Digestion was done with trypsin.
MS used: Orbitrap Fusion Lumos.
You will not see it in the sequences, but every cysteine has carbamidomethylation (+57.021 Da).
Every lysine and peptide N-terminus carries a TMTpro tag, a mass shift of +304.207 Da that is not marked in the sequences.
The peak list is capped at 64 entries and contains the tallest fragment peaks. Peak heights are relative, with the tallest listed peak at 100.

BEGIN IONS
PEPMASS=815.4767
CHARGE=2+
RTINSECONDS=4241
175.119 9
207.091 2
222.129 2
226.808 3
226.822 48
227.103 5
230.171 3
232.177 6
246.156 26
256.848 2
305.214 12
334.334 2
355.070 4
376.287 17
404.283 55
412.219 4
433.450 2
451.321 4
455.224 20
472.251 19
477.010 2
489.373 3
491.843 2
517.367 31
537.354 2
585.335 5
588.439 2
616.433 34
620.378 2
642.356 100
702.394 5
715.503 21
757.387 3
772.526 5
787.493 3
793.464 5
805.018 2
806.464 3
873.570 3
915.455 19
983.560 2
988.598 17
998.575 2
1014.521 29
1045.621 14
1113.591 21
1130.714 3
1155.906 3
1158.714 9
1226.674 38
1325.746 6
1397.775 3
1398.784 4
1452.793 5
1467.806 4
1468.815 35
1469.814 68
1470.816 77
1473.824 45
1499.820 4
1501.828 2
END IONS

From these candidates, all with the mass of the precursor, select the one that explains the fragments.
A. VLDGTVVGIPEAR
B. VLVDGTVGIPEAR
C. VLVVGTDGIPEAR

Selected: C, VLVVGTDGIPEAR.

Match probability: 99%
Identified fragments:
175.12: y1
227.10: int. PE
246.16: y2
305.21: intact tag
376.29: a1
404.28: b1
455.22: y4-NH3
472.25: y4
489.37: a2
517.37: b2
585.34: y5
588.44: a3
616.43: b3
642.36: y6
715.50: b4
757.39: y7
772.53: b5
873.57: b6
915.46: y9
988.60: b7
1014.52: y10
1045.62: b8
1113.59: y11
1130.71: a9
1158.71: b9
1226.67: y12